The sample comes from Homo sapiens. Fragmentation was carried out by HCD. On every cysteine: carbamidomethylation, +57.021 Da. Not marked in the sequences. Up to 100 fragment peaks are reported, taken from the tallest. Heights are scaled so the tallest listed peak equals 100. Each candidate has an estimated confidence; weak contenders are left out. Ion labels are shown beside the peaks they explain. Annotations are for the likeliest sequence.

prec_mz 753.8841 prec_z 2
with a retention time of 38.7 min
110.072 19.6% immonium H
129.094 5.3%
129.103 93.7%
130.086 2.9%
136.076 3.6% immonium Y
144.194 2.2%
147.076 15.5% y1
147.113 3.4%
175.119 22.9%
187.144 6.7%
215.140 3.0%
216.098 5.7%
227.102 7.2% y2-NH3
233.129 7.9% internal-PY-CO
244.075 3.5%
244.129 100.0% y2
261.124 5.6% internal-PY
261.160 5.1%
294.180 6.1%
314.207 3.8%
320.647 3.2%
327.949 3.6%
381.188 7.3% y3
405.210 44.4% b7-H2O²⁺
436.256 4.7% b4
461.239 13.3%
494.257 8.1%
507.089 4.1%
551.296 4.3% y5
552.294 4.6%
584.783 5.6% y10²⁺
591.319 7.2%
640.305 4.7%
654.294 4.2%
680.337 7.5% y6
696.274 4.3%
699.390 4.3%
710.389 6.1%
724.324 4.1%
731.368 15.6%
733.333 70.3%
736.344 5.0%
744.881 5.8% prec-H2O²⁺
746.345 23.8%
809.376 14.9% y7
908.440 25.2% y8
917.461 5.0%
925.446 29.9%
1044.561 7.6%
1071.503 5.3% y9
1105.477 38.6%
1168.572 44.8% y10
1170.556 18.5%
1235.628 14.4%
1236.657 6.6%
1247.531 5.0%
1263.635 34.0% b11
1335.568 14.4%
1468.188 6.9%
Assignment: [Gln->pyro-Glu]-QVKPYVEEGLHPQ
Reliability: 99%
Modified residues: cyclisation to pyroglutamate on the N-terminus | Formula: C69H103N17O21 | Calculated monoisotopic mass: 1505.7514 Da | Taxon: Homo sapiens